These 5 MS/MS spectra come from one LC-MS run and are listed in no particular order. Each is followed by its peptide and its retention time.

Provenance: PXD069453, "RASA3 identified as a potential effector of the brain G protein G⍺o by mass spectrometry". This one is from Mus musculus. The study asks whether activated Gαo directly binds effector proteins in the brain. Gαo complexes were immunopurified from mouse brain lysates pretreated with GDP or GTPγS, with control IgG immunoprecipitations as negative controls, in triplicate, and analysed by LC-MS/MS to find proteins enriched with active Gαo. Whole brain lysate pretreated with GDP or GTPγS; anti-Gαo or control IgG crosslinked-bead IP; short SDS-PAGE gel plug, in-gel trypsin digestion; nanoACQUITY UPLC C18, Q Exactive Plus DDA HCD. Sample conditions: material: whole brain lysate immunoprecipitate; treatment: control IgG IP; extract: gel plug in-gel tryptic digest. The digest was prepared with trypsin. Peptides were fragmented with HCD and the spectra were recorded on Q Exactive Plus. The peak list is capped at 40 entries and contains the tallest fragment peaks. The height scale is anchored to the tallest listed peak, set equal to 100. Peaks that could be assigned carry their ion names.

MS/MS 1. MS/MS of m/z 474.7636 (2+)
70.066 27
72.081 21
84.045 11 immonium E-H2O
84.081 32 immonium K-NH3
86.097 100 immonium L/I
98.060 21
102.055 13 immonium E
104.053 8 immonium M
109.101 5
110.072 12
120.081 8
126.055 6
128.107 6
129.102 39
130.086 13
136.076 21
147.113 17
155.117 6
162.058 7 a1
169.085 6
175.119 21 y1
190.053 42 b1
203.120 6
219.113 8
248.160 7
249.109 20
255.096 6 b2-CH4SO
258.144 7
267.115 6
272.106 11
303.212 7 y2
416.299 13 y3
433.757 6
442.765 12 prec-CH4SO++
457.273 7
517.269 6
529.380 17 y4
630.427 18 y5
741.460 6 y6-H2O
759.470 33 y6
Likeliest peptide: (ac)-M(ox)ETLLKR
Conf.: confident
Elution time: 60.3 minutes

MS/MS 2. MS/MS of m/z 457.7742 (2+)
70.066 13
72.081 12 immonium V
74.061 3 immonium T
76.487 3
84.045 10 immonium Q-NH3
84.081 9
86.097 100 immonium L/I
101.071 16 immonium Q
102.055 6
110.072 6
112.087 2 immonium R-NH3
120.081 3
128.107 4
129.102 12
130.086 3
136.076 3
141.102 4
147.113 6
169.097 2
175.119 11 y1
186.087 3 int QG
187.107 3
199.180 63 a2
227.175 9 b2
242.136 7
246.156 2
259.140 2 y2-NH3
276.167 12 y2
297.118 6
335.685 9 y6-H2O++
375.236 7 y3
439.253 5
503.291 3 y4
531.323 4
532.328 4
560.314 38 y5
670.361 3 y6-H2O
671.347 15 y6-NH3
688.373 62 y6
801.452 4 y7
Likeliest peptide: LIQGQVTR
Conf.: confident
Elution time: 38.6 minutes

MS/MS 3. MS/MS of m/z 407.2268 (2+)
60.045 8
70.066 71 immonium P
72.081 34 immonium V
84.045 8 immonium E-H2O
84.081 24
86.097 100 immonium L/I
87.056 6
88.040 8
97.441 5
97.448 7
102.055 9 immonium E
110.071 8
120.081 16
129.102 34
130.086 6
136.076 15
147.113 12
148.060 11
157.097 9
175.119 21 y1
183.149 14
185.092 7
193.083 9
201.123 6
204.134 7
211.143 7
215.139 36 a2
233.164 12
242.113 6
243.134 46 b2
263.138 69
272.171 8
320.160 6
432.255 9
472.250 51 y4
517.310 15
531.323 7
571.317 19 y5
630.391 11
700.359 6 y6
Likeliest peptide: LEVPAER
Conf.: fairly confident
Elution time: 49.8 minutes

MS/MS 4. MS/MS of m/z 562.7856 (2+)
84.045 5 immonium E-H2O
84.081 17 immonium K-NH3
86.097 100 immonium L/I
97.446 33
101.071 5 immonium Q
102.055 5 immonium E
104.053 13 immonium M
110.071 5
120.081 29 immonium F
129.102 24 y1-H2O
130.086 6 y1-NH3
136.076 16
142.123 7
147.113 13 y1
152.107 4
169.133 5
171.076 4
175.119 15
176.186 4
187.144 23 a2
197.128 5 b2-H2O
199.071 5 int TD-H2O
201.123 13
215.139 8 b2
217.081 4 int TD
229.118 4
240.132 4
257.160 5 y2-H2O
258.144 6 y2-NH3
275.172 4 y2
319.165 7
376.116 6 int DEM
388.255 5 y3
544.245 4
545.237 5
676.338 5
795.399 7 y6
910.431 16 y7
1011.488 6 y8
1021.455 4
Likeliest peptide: LTDEMFLQK
Conf.: confident
Elution time: 92.9 minutes

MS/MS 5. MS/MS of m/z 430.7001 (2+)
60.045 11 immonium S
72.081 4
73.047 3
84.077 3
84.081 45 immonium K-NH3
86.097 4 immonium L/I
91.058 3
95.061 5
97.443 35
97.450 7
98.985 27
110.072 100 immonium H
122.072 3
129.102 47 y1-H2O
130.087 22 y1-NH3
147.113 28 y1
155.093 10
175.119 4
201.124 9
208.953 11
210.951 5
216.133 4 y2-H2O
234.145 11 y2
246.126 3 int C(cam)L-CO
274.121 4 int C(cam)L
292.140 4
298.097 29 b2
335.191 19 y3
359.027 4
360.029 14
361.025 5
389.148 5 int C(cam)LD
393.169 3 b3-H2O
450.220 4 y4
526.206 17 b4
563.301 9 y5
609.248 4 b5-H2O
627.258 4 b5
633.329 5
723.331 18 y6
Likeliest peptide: HC(cam)LDTSK
Conf.: confident
Elution time: 16.7 minutes